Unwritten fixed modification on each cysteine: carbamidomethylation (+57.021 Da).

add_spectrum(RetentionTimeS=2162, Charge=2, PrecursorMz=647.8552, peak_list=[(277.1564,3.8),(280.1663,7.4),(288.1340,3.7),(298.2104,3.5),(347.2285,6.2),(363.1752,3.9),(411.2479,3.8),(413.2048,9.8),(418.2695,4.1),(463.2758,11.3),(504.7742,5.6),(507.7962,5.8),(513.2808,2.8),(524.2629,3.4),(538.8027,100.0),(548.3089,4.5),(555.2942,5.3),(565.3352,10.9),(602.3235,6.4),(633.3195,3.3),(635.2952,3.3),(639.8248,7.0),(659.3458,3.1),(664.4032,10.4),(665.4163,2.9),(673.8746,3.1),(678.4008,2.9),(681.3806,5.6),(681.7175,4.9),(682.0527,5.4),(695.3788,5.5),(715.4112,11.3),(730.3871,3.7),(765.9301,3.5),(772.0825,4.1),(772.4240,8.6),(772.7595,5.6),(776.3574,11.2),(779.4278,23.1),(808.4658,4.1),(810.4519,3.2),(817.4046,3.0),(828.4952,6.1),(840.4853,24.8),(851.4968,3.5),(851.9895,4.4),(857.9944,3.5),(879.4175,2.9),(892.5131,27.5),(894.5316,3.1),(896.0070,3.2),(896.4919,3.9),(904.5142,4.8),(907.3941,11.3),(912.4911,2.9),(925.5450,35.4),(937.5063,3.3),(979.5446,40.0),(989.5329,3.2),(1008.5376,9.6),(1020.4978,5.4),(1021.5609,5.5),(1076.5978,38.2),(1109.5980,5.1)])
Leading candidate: AFPSLDVFASLK (99%)
Modified residues: none | Precursor error: -0.8 ppm | Explained intensity: 47% | Residues the ladder does not order: A1-F2, S10-K12
Labelled peaks:
- y3+ +SLK, 347.2285
- y4+ +A, 418.2695
- y5+ +F, 565.3352
- y6+ +V, 664.4032
- y7+ +D, 779.4278
- y8+ +L, 892.5131
- y9+ +S, 979.5446
- y10+ +P, 1076.5978
- y10++, 538.8027
- y5-NH3+, 548.3089
- internal-PSLD, 413.2048

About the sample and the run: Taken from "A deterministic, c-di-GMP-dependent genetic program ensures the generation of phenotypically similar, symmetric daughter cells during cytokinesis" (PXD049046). The biological source of the sample is Myxococcus xanthus. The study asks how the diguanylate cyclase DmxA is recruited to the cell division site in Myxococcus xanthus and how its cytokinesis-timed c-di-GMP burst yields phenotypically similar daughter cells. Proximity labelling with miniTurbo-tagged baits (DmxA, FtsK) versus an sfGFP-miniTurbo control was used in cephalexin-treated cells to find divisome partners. Digestion of the proteins employed trypsin. The spectra come from Orbitrap Exploris 480, and fragmentation was by HCD.